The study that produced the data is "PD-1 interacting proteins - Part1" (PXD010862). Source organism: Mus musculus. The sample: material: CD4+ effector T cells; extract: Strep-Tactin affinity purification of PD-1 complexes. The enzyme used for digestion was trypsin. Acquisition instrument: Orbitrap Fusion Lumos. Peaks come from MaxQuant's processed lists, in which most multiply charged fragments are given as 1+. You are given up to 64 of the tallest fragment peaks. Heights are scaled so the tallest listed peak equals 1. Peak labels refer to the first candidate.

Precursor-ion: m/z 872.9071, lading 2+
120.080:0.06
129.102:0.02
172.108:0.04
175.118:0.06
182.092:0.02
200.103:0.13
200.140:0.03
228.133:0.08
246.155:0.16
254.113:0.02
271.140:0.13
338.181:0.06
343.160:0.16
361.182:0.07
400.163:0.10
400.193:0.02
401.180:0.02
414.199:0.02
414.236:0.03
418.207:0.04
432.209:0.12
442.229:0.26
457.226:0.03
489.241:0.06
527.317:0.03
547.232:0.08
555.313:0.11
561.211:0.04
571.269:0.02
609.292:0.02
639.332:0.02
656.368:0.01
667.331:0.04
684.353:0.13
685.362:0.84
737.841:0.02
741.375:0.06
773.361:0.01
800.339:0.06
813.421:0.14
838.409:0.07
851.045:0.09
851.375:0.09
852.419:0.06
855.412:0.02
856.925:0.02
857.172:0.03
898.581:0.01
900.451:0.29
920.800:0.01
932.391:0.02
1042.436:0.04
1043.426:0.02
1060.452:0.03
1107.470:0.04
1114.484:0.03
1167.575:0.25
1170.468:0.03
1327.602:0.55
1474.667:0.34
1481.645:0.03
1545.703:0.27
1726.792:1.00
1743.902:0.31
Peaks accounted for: 120.080 F immonium; 175.118 y(1); 200.140 internal VQ-28; 228.133 internal VQ; 246.155 y(2); 254.113 b(3); 343.160 internal VQD; 361.182 y(3); 401.180 b(4); 414.199 internal VQDA; 489.241 y(4); 561.211 b(5); 685.362 y(6); 737.841 y(13)-17^2; 773.361 y(14)-17^2; 813.421 y(7); 900.451 y(8); 932.391 b(9); 1042.436 b(10)-18; 1043.426 b(10)-17; 1060.452 b(10); 1167.575 y(11)-17; 1327.602 y(12)-17; 1474.667 y(13)-17; 1481.645 b(14)-18; 1545.703 y(14)-17
Call: [-17.0265]-QAAFC[+57.0215]NGLSQPVQDAR, probability 0.99
PTMs: cyclisation to pyroglutamate on the N-terminus and carbamidomethylation on C5
Chemical formula: C73H113N23O25S
Monoisotopic mass: 1743.7999 Da
Mass error: -0.1 ppm
Bonds covered: 10 of 15
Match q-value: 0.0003
Protein match: Programmed cell death protein 1 (Pdcd1, Q02242)
Precursor neutral mass: 1743.800 Da
Order not shown by the fragments: Q1-A3, N6-L8, P11-V12